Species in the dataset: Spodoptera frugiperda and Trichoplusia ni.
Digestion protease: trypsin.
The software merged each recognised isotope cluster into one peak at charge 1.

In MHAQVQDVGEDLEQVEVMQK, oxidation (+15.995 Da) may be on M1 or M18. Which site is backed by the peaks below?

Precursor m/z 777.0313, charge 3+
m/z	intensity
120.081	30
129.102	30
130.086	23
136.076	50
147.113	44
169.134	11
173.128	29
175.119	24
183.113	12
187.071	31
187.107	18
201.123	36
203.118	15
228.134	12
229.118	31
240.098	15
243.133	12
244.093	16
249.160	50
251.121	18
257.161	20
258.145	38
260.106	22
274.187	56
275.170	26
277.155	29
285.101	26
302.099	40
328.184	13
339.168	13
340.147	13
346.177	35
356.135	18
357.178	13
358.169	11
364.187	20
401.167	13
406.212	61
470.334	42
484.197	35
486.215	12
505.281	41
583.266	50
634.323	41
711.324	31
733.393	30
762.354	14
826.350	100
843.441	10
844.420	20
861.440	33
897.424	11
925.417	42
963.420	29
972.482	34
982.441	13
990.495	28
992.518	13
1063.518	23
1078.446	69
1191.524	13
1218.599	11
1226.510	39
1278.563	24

site: M1 | peptide: M[Oxidation]HAQVQDVGEDLEQVEVMQK. y3 at 406.212, b5 at 583.266 and b7 at 826.350 can be matched with the modification on M1, but not with it on M18.

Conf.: 0.95
Identified fragments:
mz,ion
147.113,y1
275.170,y2
406.212,y3
505.281,y4
634.323,y5
733.393,y6
861.440,y7
990.495,y8
1218.599,y10
285.101,b2
356.135,b3
484.197,b4
583.266,b5
711.324,b6
826.350,b7
925.417,b8
982.441,b9
1226.510,b11
129.102,y1-H2O
130.086,y1-NH3
257.161,y2-H2O
258.145,y2-NH3
843.441,y7-H2O
844.420,y7-NH3
972.482,y8-H2O
762.354,b7-CH4SO
897.424,a8
187.071,internal GE
201.123,internal DL-CO
228.134,internal QV
229.118,internal DL
243.133,internal LE
244.093,internal QD
260.106,internal MQ
302.099,internal GED
328.184,internal VEV
339.168,internal EQV-H2O
357.178,internal EQV
401.167,internal DVGE